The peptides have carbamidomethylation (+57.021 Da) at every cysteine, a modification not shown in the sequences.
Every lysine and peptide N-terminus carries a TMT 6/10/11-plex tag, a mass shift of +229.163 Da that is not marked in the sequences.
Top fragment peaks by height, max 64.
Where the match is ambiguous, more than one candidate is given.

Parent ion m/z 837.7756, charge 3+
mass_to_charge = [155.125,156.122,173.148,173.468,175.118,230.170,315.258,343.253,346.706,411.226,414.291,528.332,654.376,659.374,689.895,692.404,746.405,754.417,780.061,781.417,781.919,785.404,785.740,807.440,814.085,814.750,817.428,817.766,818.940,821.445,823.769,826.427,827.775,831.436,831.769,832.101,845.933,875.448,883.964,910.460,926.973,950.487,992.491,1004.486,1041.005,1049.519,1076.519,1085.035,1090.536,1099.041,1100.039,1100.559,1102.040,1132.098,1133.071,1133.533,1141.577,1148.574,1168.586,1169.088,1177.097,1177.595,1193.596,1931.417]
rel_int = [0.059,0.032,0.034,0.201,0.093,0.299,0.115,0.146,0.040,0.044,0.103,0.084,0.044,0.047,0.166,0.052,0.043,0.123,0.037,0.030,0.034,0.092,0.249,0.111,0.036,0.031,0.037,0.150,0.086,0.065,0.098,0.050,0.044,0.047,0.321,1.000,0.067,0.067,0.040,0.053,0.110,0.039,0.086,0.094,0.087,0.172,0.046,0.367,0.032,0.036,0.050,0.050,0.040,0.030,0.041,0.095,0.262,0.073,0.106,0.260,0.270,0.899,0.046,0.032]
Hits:
* LANMSEEEAKEECKR (99%)
Formula: C96[13C]12H182N25[15N]3O35S2
Calculated mass: 2510.3077 Da
Backbone bonds with an ion: 13 of 14
Protein: Obg-like ATPase 1 (CTHT_0053310, G0SDX2)
Taxon: Chaetomium thermophilum
Identified fragments:
175.118: y1
230.170: intact tag
315.258: a1
343.253: b1
346.706: y3²⁺
411.226: y4²⁺
414.291: b2
528.332: b3
654.376: y6²⁺
659.374: b4
689.895: y7²⁺
692.404: y3
746.405: b5
754.417: y8²⁺
781.417: b10²⁺
781.919: b10²⁺ isotope
818.940: y9²⁺
821.445: y4
831.769: prec-H2O³⁺
832.101: prec-NH3³⁺
845.933: b11²⁺
875.448: b6
910.460: b12²⁺
926.973: y11²⁺
950.487: y5
992.491: y12²⁺
1004.486: b7
1041.005: y13-NH3²⁺
1049.519: y13²⁺
1076.519: y14-NH3²⁺
1085.035: y14²⁺
1133.533: b8

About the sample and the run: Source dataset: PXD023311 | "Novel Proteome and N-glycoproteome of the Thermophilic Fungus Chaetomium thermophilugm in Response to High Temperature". Organism of origin: Thermochaetoides thermophila. The sample: strain: CGMCC 3.17990; material: mycelium; medium: CCM medium; time: 3 days growth; temperature: 30, 50 and 55 °C mixed in one TMT set; fraction: 7. The peptides result from digestion with trypsin. Run on Q Exactive Plus, fragmented with HCD.